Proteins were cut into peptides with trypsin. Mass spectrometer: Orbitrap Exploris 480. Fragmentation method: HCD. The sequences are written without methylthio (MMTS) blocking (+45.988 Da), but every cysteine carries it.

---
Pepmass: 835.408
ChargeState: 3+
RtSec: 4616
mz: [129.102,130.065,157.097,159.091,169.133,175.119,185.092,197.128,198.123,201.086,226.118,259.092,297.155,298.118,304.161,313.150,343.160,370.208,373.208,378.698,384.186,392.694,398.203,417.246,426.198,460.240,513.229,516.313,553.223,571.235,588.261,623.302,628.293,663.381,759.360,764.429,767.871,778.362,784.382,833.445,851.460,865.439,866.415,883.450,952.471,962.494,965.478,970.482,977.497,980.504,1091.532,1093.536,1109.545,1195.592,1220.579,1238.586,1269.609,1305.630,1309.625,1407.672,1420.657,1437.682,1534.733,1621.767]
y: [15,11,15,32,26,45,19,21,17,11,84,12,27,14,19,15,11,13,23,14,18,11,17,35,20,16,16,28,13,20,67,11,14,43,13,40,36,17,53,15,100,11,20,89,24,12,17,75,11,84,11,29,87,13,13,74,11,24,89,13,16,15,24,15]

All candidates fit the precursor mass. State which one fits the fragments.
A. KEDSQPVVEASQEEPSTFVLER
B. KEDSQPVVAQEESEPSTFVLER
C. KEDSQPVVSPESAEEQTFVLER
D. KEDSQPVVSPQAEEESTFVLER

Choice D, KEDSQPVVSPQAEEESTFVLER. Count of matched b and y ions: 13 for A, 13 for B, 16 for C and 22 for D.

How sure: high
What each peak is: {"y1 +R": 175.119, "y2 +E": 304.161, "y3 +L": 417.246, "y4 +V": 516.313, "y5 +F": 663.381, "y6 +T": 764.429, "y7 +S": 851.460, "y8 +E": 980.504, "y9 +E": 1109.545, "y10 +E": 1238.586, "y11 +A": 1309.625, "y12 +Q": 1437.682, "y13 +P": 1534.733, "y13 2+": 767.871, "y14 +S": 1621.767, "b5": 588.261, "b6 2+ +P": 343.160, "b7 +V": 784.382, "b7 2+": 392.694, "b8 +V": 883.450, "b9 +S": 970.482, "b11 +PQ": 1195.592, "y7-H2O": 833.445, "y8-H2O": 962.494, "y9-H2O": 1091.532, "y10-H2O": 1220.579, "y12-NH3": 1420.657, "y13-NH3 2+": 759.360, "b5-NH3": 571.235, "b8-H2O": 865.439, "b8-NH3": 866.415, "b9-H2O": 952.471, "internal SP-CO": 157.097, "internal PV-CO": 169.133, "internal SP": 185.092, "internal PV": 197.128, "internal QP-CO": 198.123, "internal AE": 201.086, "internal QP": 226.118, "internal EE": 259.092, "internal PQA": 297.155, "internal SQP": 313.150, "internal SPQA": 384.186, "internal PQAE": 426.198}